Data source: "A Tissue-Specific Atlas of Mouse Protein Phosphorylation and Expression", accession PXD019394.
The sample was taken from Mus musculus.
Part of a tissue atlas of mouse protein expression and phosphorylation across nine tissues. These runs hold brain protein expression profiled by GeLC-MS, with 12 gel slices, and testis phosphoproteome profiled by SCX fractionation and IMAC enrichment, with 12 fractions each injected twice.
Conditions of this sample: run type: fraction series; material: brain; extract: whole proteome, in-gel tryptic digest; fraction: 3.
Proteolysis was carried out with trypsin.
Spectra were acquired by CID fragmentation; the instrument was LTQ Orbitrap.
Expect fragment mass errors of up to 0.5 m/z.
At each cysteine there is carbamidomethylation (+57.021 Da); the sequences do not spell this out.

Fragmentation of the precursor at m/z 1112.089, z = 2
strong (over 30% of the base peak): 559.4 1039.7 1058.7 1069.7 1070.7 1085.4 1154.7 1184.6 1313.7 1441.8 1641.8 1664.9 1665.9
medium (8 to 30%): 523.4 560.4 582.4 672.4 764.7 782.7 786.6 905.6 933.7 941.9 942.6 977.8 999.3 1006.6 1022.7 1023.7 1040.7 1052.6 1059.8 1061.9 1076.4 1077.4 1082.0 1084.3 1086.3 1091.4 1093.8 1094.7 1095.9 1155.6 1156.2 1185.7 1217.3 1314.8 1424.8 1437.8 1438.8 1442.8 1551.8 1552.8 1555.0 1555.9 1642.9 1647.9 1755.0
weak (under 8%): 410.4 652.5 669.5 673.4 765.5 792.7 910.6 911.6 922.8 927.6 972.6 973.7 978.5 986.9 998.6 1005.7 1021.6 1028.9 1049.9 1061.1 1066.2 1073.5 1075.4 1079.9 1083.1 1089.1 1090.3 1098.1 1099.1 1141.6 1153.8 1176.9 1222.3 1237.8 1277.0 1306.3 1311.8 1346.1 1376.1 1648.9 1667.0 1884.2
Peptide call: NLIQISIQEDPWNLPSSIR [confident]
Formula: C99H159N27O31; Bond coverage: 12 of 18; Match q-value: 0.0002; From protein: Phosphatidylinositol 3,4,5-trisphosphate-dependent Rac exchanger 1 protein (Prex1, Q69ZK0); Position in protein: 1263-1281; Taxon: Mus musculus
Peaks accounted for: 559.4 is y5, 1664.9 is b14, 1069.7 is y9, 1665.9 is b14 iso1, 1441.8 is y12, 1184.6 is y10, 1641.8 is y14, 1070.7 is y9 iso1, 1039.7 is b9, 1313.7 is y11, 1154.7 is b10, 1642.9 is y14 iso1, 764.7 is b7-H2O, 786.6 is y7, 672.4 is y6, 1551.8 is b13, 1442.8 is y12 iso1, 1185.7 is y10 iso1, 1647.9 is b14-NH3, 1314.8 is y11 iso1, 560.4 is y5 iso1, 1552.8 is b13 iso1, 1052.6 is y9-NH3, 1040.7 is b9 iso1, 582.4 is b5, 1555.9 is y13 iso1, 1555.0 is y13, 1437.8 is b12, 1155.6 is b10 iso1, 1424.8 is y12-NH3, 782.7 is b7, 1438.8 is b12 iso1, 1755.0 is y15, 1021.6 is b9-H2O, 1648.9 is b14-NH3 iso1, 652.5 is b6-NH3, 972.6 is y8, 673.4 is y6 iso1, 998.6 is y17^2, 669.5 is b6, 910.6 is b8